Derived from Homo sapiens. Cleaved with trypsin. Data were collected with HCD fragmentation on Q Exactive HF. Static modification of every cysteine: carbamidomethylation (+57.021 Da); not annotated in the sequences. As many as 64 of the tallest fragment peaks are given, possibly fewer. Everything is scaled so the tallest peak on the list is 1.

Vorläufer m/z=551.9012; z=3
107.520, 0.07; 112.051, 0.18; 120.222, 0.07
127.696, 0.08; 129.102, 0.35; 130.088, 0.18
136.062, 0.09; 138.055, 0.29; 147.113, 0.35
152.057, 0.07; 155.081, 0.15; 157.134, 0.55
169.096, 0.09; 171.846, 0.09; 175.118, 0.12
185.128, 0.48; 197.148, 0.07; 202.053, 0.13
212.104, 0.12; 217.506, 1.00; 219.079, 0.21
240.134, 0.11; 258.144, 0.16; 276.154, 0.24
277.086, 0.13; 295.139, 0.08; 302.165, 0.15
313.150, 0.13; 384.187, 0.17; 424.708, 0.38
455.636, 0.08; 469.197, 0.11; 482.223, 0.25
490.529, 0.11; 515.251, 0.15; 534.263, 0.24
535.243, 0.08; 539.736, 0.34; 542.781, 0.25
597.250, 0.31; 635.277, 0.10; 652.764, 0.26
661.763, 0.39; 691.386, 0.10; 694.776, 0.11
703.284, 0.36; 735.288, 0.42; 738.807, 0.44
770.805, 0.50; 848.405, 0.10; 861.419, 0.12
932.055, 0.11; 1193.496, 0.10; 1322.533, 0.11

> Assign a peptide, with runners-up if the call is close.
IAM[Oxidation]EN[Deamidated]DDGRTEEEK (prob. 99%)

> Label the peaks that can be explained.
147.113 [y(1)] | 276.154 [y(2)] | 848.405 [y(7)] | 424.708 [y(7)++] | 482.223 [y(8)++] | 539.736 [y(9)++] | 1193.496 [y(10)] | 597.250 [y(10)++] | 1322.533 [y(11)] | 661.763 [y(11)++] | 735.288 [y(12)++] | 490.529 [y(12)+++] | 770.805 [y(13)++] | 185.128 [b(2)] | 129.102 [y(1)-H2O] | 130.088 [y(1)-NH3] | 258.144 [y(2)-H2O] | 652.764 [y(11)-H2O++] | 703.284 [y(12)-CH4SO++] | 738.807 [y(13)-CH4SO++] | 157.134 [a(2)] | 219.079 [internal-AM[Oxidation]] | 277.086 [internal-M[Oxidation]E]